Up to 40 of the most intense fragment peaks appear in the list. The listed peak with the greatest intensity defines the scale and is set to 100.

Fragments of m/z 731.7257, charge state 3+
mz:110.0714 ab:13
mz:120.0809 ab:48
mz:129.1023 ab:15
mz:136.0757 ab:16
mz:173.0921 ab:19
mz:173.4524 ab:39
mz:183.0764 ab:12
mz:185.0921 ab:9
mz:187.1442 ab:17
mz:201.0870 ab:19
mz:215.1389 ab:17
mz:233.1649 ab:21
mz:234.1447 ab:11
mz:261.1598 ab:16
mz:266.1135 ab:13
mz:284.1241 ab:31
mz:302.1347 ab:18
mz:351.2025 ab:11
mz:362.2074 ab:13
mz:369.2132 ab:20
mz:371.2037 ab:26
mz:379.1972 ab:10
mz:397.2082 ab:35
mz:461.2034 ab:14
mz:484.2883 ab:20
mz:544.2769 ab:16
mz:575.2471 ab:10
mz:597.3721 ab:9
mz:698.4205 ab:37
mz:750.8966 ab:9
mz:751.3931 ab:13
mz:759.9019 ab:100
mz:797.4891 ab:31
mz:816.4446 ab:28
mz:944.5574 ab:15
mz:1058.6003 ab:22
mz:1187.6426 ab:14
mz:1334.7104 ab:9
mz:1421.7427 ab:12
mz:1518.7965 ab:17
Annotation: 234.14 (y2 +SK); 371.20 (y3 +H); 484.29 (y4 +L); 597.37 (y5 +I); 698.42 (y6 +T); 797.49 (y7 +V); 944.56 (y8 +F); 1058.60 (y9 +N); 1187.64 (y10 +E); 1334.71 (y11 +F); 1421.74 (y12 +S); 1518.80 (y13 +P); 759.90 (y13++); 816.44 (y14++ +L); 201.09 (b2 +EA); 302.13 (b3 +T); 129.10 (y1-H2O); 750.90 (y13-H2O++); 751.39 (y13-NH3++); 183.08 (b2-H2O); 284.12 (b3-H2O); 397.21 (b4-H2O); 544.28 (b5-H2O); 173.09 (a2); 185.09 (internal PS); 187.14 (internal TL-CO); 215.14 (internal TL); 233.16 (internal LF-CO); 261.16 (internal LF); 362.21 (internal TLF); 461.20 (internal PSFE); 575.25 (internal PSFEN); 110.07 (imm(H)); 120.08 (imm(F))
Leading candidate: EATLFLPSFENFVTILHSK - 0.99
Modifications: none
Molecular formula: C104H157N23O29
Calculated mass: 2192.1518 Da
Explained intensity: 87%
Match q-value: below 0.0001
Protein: HIT family hydrolase (SMUL_2371, A0AA86E3A7)
Protein's organism: Sulfurospirillum multivorans
Measured neutral mass: 2192.155 Da
Order not shown by the fragments: E1-A2, L4-F5, S18-K19

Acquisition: The study covers Sulfurospirillum multivorans and Sulfurospirillum cavolei NBRC 109482. Sample conditions: material: cells; extract: crude extract, short SDS gel cleanup. Digestion of the proteins employed trypsin. Acquisition details: instrument Orbitrap Fusion, fragmentation HCD.